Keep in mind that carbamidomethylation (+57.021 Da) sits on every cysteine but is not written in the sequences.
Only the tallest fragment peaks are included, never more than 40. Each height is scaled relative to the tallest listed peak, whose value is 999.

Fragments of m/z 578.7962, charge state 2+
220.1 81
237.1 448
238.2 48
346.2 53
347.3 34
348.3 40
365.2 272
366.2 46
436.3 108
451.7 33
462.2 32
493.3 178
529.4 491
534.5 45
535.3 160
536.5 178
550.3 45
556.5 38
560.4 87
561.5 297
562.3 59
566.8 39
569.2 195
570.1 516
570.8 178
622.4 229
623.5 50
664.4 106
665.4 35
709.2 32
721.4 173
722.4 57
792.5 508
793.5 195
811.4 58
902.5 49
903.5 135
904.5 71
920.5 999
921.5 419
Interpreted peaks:
y3 +GNR 346.2
y4 +F 493.3
y5 +E 622.4
y6 +V 721.4
y7 +A 792.5
y8 +Q 920.5
y9 2+ +H 529.4
b2 +VH 237.1
b3 +Q 365.2
b4 +A 436.3
b5 +V 535.3
b6 +E 664.4
b7 +F 811.4
y8-H2O 902.5
y8-NH3 903.5
b3-NH3 348.3
parent-H2O 2+ 570.1
b3 13C 366.2
y5 13C 623.5
b6 13C 665.4
y6 13C 722.4
y7 13C 793.5
y8-NH3 13C 904.5
y8 13C 921.5
Sequences that fit: {"VHQAVEFGNR": "99%"}
Matched intensity: 79%; Bonds covered: 7 of 9; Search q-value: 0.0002; Neutral mass: 1155.578 Da

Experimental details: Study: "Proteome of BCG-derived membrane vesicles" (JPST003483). Species: Mycobacterium tuberculosis variant bovis BCG. The proteomes of membrane vesicles (extracellular vesicles) from Mycobacterium bovis BCG were compared between two culture conditions: static culture in Sauton's medium, used for vaccine production, and planktonic culture in Mueller-Hinton II broth. Two samples came from each condition. Recorded for this sample: strain: BCG; material: membrane vesicles; extract: SDS-PAGE in-gel tryptic digest. The digest was prepared with trypsin. Instrument: LTQ Orbitrap Velos Pro. Fragment tolerance: 0.5 m/z.